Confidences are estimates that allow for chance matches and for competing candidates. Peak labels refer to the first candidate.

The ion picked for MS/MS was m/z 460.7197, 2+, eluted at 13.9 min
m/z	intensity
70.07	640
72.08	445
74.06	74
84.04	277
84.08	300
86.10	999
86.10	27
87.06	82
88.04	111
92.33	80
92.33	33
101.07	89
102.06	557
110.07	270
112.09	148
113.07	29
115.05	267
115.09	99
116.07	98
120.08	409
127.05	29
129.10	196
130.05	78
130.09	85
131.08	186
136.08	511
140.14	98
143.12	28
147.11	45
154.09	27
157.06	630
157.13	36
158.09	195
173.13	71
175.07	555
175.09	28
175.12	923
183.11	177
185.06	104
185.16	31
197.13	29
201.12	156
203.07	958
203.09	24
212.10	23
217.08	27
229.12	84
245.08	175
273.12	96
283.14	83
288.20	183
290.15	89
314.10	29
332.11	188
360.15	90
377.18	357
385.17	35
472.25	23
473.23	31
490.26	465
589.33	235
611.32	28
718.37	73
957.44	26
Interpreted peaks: y1 +R = 175.12, y2 +D = 290.15, y3 +S = 377.18, y4 +L = 490.26, y5 +V = 589.33, y6 +E = 718.37, b2 +SD = 203.07, b3 +E = 332.11, y1-NH3 = 158.09, y2-NH3 = 273.12, y3-NH3 = 360.15, y4-H2O = 472.25, y4-NH3 = 473.23, b2-H2O = 185.06, b3-H2O = 314.10, a2 = 175.07, internal LS-CO = 173.13, internal LS-H2O = 183.11, internal LS = 201.12, internal DE-CO = 217.08, internal EV = 229.12, internal DE = 245.08, immonium V = 72.08, immonium E-H2O = 84.04, immonium L/I = 86.10, immonium D = 88.04, immonium E = 102.06, immonium R-NH3 = 112.09
ID: SDEVLSDR
Posterior probability: 0.99
Other candidates: none
Monoisotopic mass: 919.4247 Da
Precursor error: +0.2 ppm
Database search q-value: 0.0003

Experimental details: Digest: trypsin. Dissociation method: HCD.